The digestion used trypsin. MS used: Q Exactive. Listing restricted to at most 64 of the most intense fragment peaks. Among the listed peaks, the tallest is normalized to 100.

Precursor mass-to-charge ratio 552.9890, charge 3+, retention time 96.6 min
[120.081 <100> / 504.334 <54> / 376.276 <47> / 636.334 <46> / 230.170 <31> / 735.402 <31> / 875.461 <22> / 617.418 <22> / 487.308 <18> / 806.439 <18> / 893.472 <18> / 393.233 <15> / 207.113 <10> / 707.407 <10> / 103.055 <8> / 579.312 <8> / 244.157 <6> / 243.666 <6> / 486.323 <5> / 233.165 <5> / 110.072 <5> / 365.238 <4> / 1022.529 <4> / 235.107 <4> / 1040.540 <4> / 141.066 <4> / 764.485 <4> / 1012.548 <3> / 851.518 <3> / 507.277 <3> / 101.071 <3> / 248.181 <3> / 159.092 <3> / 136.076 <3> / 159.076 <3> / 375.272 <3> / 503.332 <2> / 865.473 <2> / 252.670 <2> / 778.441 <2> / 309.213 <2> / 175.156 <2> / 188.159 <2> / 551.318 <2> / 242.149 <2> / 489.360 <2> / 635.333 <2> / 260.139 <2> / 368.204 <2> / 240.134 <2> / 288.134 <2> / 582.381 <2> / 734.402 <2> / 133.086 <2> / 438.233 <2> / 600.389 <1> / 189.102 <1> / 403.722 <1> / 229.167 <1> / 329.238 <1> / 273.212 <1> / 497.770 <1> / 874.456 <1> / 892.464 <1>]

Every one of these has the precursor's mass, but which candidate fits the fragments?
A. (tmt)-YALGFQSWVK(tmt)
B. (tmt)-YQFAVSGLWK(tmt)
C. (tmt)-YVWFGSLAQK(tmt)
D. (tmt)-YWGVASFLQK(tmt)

Answer D: (tmt)-YWGVASFLQK(tmt). Counting the matched b and y ions gives 2 for A, 2 for B, 4 for C and 14 for D.

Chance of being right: 99%
Peak annotations: 120.081: imm. F, 504.334: y2, 376.276: y1, 636.334: b3, 230.170: intact tag, 735.402: b4, 875.461: b6-18, 617.418: y3, 487.308: y2-17, 806.439: b5, 893.472: b6, 393.233: b1, 207.113: SF-28 internal, 707.407: a4, 579.312: b2, 244.157: y2-17^2, 486.323: y2-18, 365.238: a1, 1022.529: b7-18, 235.107: SF internal, 1040.540: b7, 141.066: AS-18 internal, 764.485: y4, 1012.548: a7, 851.518: y5, 101.071: imm. Q, 159.092: imm. W, 136.076: imm. Y, 159.076: AS internal, 865.473: a6, 252.670: y2^2, 778.441: a5, 309.213: y3^2, 551.318: a2, 242.149: LQ internal, 600.389: y3-17